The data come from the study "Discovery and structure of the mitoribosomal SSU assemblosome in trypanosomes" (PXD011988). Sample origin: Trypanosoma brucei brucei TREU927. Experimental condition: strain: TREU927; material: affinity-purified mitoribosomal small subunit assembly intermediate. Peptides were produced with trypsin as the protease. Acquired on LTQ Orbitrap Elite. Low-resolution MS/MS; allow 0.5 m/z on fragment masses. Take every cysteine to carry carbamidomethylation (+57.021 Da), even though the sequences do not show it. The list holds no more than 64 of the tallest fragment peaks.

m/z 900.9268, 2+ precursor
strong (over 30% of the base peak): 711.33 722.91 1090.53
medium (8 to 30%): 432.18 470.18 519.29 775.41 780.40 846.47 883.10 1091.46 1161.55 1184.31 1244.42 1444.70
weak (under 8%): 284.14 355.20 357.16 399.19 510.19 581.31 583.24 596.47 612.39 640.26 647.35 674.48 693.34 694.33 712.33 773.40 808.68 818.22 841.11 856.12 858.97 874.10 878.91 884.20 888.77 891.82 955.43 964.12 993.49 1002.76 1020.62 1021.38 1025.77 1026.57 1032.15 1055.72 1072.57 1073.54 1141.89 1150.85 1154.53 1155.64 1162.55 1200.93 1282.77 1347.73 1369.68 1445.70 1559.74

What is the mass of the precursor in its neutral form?
1799.839 Da; that is (m/z − 1.00728) times 2.

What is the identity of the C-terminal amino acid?
Arginine (R).

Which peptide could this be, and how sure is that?
LQDPWAPFAQQSPCR
How sure: secure

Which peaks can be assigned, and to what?
357.16 b3, 432.18 y3, 519.29 y4, 581.31 y10²⁺, 612.39 a5, 640.26 b5, 647.35 y5, 674.48 y11²⁺, 693.34 b6-H2O, 694.33 b6-NH3, 711.33 b6, 712.33 b6+i, 722.91 y12²⁺, 775.41 y6, 780.40 y13²⁺ or a7, 846.47 y7, 955.43 b8, 993.49 y8, 1026.57 b9, 1072.57 y9-H2O, 1073.54 y9-NH3, 1090.53 y9, 1091.46 y9+i, 1154.53 b10, 1155.64 b10+i, 1161.55 y10, 1162.55 y10+i, 1282.77 b11, 1347.73 y11, 1369.68 b12, 1444.70 y12, 1445.70 y12+i, 1559.74 y13

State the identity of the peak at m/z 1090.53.
The peak at m/z 1090.53 is assigned to y9, which represents the last 9 residues (PFAQQSPCR), charge 1+.